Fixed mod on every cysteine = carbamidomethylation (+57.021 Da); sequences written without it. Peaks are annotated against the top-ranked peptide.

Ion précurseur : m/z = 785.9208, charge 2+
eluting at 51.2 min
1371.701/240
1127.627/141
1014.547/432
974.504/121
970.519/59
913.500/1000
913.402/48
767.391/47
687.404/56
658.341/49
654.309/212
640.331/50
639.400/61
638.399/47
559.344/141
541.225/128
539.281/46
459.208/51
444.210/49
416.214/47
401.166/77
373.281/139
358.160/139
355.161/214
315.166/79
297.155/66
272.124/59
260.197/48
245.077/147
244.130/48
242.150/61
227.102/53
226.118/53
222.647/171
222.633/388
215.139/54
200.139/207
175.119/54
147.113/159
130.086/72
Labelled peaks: y1 147.11, y2 260.20, y3 373.28, y5 559.34, y6 687.40, y8 913.50, y9 1014.55, y10 1127.63, y12 1371.70, b2 200.14, b3 315.17, b4 444.21, b6 658.34, y1-NH3 130.09, b3-H2O 297.16, b5-H2O 539.28, b6-H2O 640.33, a4 416.21, internal LT 215.14, internal PE 227.10, internal KD 244.13, internal DE 245.08, internal PEQ 355.16, internal DEL 358.16, internal DELT 459.21, internal PEQGE 541.23, internal PEQGEL 654.31
Plausible peptides: {"AKDELTPEQGELIK": "99%"}
Mods: none | Formula: C68H115N17O25 | Calculated monoisotopic mass: 1569.8250 Da | Mass error: +1.3 ppm | Share of listed intensity explained: 77% | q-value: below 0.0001 | Measured neutral mass: 1569.827 Da

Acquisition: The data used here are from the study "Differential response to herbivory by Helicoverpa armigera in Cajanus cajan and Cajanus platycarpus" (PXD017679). The sample was obtained from Cajanus cajan. The sample: material: leaf. Protein digestion was performed with trypsin. The peptides were measured on Q Exactive HF.